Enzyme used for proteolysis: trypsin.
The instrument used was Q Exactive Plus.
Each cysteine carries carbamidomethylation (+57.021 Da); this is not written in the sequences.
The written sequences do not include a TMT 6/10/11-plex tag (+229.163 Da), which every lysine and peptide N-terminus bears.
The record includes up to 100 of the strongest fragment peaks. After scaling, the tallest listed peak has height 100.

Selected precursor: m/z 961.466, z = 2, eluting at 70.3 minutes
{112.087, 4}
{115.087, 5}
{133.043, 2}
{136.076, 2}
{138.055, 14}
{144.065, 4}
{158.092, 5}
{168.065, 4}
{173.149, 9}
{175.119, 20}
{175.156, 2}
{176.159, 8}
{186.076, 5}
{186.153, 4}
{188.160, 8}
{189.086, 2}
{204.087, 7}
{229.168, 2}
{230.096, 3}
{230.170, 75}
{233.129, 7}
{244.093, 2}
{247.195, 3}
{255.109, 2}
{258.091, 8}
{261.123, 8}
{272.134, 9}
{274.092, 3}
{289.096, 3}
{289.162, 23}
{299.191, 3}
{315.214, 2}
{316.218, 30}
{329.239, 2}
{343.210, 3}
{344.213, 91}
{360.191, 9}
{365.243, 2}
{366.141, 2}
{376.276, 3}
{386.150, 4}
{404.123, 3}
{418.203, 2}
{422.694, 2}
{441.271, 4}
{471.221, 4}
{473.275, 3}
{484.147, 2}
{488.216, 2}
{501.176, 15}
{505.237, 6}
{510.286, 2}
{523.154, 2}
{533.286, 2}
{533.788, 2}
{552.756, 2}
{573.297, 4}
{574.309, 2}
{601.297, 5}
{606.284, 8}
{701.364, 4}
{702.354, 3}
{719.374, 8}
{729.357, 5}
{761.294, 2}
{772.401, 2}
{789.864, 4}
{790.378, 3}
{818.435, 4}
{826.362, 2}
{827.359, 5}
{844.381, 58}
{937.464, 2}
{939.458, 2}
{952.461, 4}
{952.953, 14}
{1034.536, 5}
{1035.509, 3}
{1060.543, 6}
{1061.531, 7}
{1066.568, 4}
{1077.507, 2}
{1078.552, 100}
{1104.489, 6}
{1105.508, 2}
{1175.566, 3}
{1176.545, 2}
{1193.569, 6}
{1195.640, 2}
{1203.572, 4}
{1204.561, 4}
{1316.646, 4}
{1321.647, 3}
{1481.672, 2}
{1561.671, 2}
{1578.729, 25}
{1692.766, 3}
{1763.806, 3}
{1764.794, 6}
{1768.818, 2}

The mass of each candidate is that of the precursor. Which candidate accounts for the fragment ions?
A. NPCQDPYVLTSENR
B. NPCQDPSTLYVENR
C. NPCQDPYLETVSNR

A fits best. Matched b and y ion counts: 21 for A, 14 for B and 15 for C.

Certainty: secure
Fragment annotation:
ion	m/z
immonium R-NH3	112.087
immonium C(cam)	133.043
immonium Y	136.076
y1-NH3	158.092
y1	175.119
internal TS	189.086
internal PC-CO	230.096
intact tag	230.170
internal PY-CO	233.129
internal QD	244.093
internal PC	258.091
internal PY	261.123
y2-NH3	272.134
internal CQ	289.096
y2	289.162
a1	316.218
b1	344.213
internal PYV	360.191
internal PCQ	386.150
internal CQD	404.123
y3	418.203
b2	441.271
internal PYVL	473.275
y4-NH3	488.216
internal PCQD	501.176
y4	505.237
a3	573.297
b3	601.297
y5	606.284
y6-H2O	701.364
y6	719.374
b4	729.357
internal PCQDPY	761.294
y13^2	789.864
y7	818.435
b5-H2O	826.362
b5-NH3	827.359
b5	844.381
precursor-H2O^2	952.461
precursor-NH3^2	952.953
y9-H2O	1060.543
y9-NH3	1061.531
y9	1078.552
b7	1104.489
y10-H2O	1175.566
y10-NH3	1176.545
y10	1193.569
b8	1203.572
b9	1316.646
y11	1321.647
y12	1481.672
y13	1578.729